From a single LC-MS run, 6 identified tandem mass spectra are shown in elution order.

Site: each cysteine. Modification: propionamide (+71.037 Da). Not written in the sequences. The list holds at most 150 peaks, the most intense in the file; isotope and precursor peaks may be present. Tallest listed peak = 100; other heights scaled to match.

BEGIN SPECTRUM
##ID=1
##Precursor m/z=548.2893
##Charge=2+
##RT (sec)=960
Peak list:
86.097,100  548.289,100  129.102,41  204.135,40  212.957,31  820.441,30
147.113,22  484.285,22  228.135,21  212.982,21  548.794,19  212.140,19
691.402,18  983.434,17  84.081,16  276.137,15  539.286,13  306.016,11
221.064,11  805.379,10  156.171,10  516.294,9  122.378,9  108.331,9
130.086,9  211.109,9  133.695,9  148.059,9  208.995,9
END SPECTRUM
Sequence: M(+15.99)KESLSSIGK - 0.90
Elemental formula: C45H82N12O17S
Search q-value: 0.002
Protein's organism: Bos taurus
Neutral mass: 1094.564 Da
Peak labels: imm K-NH3 (84.081); imm L/I (86.097); y1-H2O (129.102); y1-NH3 (130.086); y1 (147.113); y2 (204.135); b2-CH4SO (212.140); b2 (276.137); p-CH4SO^2 (516.294); p-H2O^2 (539.286); p^2 (548.289); p^2 M+1 (548.794); y7 (691.402); y8 (820.441)

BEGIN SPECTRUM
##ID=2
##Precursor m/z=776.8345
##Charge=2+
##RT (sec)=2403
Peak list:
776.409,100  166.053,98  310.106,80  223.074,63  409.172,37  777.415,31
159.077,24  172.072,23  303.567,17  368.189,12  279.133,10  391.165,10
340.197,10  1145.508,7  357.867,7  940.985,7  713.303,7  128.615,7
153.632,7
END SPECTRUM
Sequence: GNLTDM(+15.99)EPNGVVSGM(+15.99) - 0.90
Elemental formula: C61H101N17O26S2
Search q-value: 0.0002
Protein's organism: Bos taurus
Neutral mass: 1551.654 Da
Peak labels: y2-CH4SO (159.077); y1 (166.053); b2 (172.072); y2 (223.074); y3 (310.106); b4-H2O (368.189); y4-H2O (391.165); y4 (409.172)

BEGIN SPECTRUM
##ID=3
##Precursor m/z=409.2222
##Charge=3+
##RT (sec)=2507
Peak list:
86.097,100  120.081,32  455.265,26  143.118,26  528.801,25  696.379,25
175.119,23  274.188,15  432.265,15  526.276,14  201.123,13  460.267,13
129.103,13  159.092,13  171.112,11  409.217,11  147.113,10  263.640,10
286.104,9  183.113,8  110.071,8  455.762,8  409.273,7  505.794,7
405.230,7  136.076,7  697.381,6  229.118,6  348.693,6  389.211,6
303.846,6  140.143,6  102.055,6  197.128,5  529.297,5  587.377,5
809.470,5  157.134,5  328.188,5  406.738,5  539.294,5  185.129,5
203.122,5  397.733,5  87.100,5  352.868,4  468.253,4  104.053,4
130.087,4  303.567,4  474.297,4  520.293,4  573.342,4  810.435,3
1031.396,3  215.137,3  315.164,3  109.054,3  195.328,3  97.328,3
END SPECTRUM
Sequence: LDSTLGIHVDR - 0.98
Elemental formula: C52H88N16O18
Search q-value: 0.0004
Protein's organism: Bos taurus
Neutral mass: 1224.645 Da
Peak labels: imm L/I (86.097); imm L/I M+1 (87.100); imm H (110.071); y1 (175.119); a2 (201.123); b2 (229.118); y4^2 (263.640); y6^2 (348.693); y3 (389.211); y7^2 (405.230); y4 (526.276); y6 (696.379); y6 M+1 (697.381); y7 (809.470)

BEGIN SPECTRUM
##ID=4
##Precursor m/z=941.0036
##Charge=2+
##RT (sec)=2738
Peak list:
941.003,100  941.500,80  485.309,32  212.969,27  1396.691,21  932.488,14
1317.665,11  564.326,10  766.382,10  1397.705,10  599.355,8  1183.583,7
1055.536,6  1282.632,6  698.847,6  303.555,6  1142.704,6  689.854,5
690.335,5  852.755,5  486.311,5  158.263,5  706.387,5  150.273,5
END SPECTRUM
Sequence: KGQHLSDAFAQVNPLQK - 0.90
Elemental formula: C83H133N25O25
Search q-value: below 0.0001
Protein's organism: Bos taurus
Neutral mass: 1879.993 Da
Peak labels: y4 (485.309); y4 M+1 (486.311); b5 (564.326); y5 (599.355); b13-H2O^2 (689.854); b13-NH3^2 (690.335); b13^2 (698.847); b7 (766.382); p-NH3^2 (932.488); p^2 (941.003); p^2 M+1 (941.500); b10 (1055.536); b11 (1183.583); b12 (1282.632); y12 (1317.665); b13 (1396.691); b13 M+1 (1397.705)

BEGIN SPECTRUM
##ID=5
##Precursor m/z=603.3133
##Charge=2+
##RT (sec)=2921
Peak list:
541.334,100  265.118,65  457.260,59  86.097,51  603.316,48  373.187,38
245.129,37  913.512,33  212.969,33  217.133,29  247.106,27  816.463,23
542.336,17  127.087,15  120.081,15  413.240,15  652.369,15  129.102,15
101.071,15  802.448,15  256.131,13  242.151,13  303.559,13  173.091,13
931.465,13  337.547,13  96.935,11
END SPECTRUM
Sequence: EYPFQPPTVK - 0.90
Elemental formula: C58H84N12O16
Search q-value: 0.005
Protein's organism: Bos taurus
Neutral mass: 1204.612 Da
Peak labels: imm Q (101.071); imm F (120.081); y1-H2O (129.102); PF-CO internal (217.133); PF internal (245.129); a2 (265.118); PFQ internal (373.187); y8^2 (457.260); y5 (541.334); y5 M+1 (542.336); p^2 (603.316); y6-NH3 (652.369); y7 (816.463); y8 (913.512)

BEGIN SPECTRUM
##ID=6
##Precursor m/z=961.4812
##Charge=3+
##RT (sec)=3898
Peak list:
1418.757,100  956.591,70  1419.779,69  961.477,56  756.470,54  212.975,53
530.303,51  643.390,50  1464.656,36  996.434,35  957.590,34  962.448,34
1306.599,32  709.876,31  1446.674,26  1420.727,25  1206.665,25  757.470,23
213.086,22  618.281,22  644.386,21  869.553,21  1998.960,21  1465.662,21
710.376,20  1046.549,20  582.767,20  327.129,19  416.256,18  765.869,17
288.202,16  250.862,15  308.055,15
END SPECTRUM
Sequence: AVADQASEHSPAAAGTPDSYSLLLNQLR - 0.90
Elemental formula: C123H196N36O44
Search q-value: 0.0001
Protein's organism: Bos taurus
Neutral mass: 2881.422 Da
Peak labels: PD internal (213.086); y2 (288.202); y3 (416.256); y4 (530.303); b12^2 (582.767); b13^2 (618.281); y5 (643.390); y12^2 (709.876); y12^2 M+1 (710.376); y6 (756.470); y6 M+1 (757.470); y7 (869.553); y8 (956.591); y8 M+1 (957.590); p^3 (961.477); b10 (996.434); y10 (1206.665); b14 (1306.599); y12 (1418.757); b16-H2O (1446.674); b16 (1464.656); b16 M+1 (1465.662)

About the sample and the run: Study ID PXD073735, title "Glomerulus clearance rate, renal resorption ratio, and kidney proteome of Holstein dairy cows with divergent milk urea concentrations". organism=Bos taurus. Conditions of this sample: strain: German Holstein; material: kidney cortex and medulla; medium: total mixed ration, 15% crude protein. Protein digestion was performed with trypsin. Tandem mass spectra were obtained on Q Exactive HF.